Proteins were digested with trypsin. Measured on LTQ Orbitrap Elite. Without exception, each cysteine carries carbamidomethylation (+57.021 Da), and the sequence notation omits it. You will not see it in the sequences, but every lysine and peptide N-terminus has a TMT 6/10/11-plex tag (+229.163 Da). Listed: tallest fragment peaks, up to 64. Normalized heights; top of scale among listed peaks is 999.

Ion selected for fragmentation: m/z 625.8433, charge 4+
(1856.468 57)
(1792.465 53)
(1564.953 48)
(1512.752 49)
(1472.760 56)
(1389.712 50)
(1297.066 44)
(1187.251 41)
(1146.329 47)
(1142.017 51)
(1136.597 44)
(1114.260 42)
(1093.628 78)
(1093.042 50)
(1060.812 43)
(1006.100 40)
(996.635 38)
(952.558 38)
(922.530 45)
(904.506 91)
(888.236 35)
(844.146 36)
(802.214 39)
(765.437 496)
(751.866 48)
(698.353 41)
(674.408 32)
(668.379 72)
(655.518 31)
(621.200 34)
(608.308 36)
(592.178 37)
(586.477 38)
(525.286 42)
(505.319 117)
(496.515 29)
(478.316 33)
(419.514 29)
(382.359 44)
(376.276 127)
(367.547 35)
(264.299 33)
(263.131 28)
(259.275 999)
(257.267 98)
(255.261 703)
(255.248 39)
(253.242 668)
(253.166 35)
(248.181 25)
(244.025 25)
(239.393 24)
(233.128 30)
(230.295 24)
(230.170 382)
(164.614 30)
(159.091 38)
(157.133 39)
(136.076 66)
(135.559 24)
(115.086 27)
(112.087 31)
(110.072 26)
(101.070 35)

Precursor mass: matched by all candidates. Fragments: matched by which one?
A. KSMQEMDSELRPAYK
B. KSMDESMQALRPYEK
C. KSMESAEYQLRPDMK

Option: B; peptide: KSMDESMQALRPYEK.

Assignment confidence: confident, 99%
Peak annotations:
- 101.070: imm. Q
- 112.087: imm. R-17
- 136.076: imm. Y
- 230.170: cleaved tag
- 253.166: y(2)^2+
- 376.276: y(1)
- 505.319: y(2)
- 525.286: b(5)^2+
- 668.379: y(3)
- 698.353: b(8)^2+
- 765.437: y(4)
- 904.506: y(5)-17
- 1136.597: b(6)